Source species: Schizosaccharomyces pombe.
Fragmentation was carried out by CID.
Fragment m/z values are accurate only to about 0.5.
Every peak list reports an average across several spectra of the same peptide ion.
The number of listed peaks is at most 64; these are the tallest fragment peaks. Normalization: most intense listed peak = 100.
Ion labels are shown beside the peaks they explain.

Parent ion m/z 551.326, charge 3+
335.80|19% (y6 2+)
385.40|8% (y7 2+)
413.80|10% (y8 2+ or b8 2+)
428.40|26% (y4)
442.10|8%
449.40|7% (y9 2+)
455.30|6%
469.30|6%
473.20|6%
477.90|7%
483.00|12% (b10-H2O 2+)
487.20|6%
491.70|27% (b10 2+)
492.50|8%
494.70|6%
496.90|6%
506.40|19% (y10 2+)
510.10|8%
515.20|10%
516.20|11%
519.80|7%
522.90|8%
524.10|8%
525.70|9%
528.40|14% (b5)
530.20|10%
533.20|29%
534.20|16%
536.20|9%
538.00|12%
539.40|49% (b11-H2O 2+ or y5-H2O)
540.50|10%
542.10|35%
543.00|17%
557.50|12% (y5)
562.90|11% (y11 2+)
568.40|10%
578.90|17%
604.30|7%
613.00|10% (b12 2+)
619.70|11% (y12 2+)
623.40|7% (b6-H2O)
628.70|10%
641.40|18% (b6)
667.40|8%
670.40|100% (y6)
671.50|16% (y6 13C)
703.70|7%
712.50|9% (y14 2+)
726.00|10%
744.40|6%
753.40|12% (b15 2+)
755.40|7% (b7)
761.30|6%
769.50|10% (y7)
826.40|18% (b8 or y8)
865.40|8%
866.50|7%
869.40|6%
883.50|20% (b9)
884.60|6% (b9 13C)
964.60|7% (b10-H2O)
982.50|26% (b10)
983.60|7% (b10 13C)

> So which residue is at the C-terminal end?
K, lysine.

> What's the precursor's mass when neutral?
In daltons, 1650.956, from (m/z − 1.00728) × 3.

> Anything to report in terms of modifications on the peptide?
No, none.

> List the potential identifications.
* LDSVILNAGVLEPIAK | 99%

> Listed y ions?
y4, y5, y6, y7, y9, y10, y11, y12 and y14.

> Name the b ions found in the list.
b5, b6, b7, b9, b10, b12 and b15.

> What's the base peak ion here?
The peak at m/z 670.40 is the ion y6, which here means the last 6 residues (LEPIAK), charge 1+.

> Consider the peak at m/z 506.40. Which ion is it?
m/z 506.40 is due to y10 2+, that is, the last 10 residues (NAGVLEPIAK), charge 2+.